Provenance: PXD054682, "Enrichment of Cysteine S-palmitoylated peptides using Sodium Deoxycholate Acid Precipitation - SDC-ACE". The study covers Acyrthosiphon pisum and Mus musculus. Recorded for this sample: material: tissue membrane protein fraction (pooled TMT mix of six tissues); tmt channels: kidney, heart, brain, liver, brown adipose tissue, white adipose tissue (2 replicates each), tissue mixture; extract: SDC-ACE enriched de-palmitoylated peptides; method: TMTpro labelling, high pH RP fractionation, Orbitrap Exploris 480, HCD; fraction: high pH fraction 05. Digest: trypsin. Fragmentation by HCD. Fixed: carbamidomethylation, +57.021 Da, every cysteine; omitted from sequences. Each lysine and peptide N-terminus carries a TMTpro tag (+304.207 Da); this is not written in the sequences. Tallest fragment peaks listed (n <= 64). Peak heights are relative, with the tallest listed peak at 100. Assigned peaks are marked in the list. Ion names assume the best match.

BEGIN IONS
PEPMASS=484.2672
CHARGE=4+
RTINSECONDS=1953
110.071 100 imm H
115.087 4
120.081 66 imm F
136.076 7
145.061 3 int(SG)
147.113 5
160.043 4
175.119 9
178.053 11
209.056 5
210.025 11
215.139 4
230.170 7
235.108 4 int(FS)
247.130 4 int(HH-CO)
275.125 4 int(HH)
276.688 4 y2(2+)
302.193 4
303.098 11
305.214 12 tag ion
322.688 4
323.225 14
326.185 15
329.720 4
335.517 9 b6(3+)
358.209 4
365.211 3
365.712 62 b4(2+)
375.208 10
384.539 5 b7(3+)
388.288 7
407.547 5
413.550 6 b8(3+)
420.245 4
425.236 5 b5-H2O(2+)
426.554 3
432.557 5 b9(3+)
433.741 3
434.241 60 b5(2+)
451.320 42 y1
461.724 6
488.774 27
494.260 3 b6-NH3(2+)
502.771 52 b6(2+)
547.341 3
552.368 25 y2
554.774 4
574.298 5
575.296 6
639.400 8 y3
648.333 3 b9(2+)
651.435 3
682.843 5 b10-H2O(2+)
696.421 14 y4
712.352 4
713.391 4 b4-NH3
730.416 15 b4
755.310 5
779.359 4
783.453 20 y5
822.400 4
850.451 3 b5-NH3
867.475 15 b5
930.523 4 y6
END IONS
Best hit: RGPDHHFSGSTK [near certain, 99%]
Formula: C72[13C]14H134N22[15N]4O24 | Monoisotopic mass: 1933.0415 Da | Bonds covered: 8 of 11 | Protein: Metabotropic glycine receptor (Gpr158, Q8C419) | Protein positions: 372-383 | Protein's organism: Mus musculus